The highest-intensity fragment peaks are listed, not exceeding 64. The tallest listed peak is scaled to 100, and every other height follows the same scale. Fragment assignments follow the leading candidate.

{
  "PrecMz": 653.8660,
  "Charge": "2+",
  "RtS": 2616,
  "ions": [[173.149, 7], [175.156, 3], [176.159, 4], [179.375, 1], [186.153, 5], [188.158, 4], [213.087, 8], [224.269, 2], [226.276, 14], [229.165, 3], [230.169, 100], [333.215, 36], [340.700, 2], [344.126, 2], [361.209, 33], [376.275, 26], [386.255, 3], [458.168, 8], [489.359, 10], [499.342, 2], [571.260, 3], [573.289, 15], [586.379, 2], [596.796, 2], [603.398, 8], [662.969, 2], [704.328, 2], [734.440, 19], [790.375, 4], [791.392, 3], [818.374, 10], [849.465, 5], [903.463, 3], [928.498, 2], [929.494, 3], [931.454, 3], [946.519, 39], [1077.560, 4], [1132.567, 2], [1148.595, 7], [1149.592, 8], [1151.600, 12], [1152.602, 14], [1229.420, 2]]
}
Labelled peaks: 213.09 = internal-PD, 230.17 = whole tag, 333.22 = a1, 344.13 = internal-PDM, 361.21 = b1, 376.28 = y1, 458.17 = internal-PDMN, 489.36 = y2, 573.29 = b3, 586.38 = y3-NH3, 603.40 = y3, 704.33 = b4, 734.44 = y4, 790.38 = a5, 818.37 = b5, 849.47 = y5, 903.46 = a6, 929.49 = y6-NH3, 931.45 = b6, 946.52 = y6
Peptide: (+229.16)-MPDMNIK(+229.16) (almost certain, 99%)
Mods: a TMT 6/10/11-plex tag on the N-terminus and a TMT 6/10/11-plex tag on K7; Molecular formula: C51[13C]8H101N11[15N]2O15S2; Theoretical neutral mass: 1305.7191 Da; Error: -1.2 ppm; Backbone bonds with an ion: 6 of 6; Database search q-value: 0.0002; From protein: Neuroblast differentiation-associated protein AHNAK (AHNAK, Q09666); Organism: Homo sapiens; Precursor neutral mass: 1305.717 Da

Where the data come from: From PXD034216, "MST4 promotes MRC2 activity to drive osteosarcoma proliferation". The analysed material came from Homo sapiens. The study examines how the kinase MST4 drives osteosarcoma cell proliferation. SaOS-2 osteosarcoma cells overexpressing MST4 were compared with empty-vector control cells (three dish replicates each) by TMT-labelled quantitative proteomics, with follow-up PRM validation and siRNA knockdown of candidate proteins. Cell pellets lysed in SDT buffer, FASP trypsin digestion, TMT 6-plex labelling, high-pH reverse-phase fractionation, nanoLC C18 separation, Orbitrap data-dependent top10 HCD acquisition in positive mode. Conditions of this sample: strain: SaOS-2; material: osteosarcoma cells; tmt mix: MST4 overexpression and empty vector control, three replicates each. The peptides come from proteins digested with trypsin. The instrument was Orbitrap Fusion, and the fragmentation method was HCD.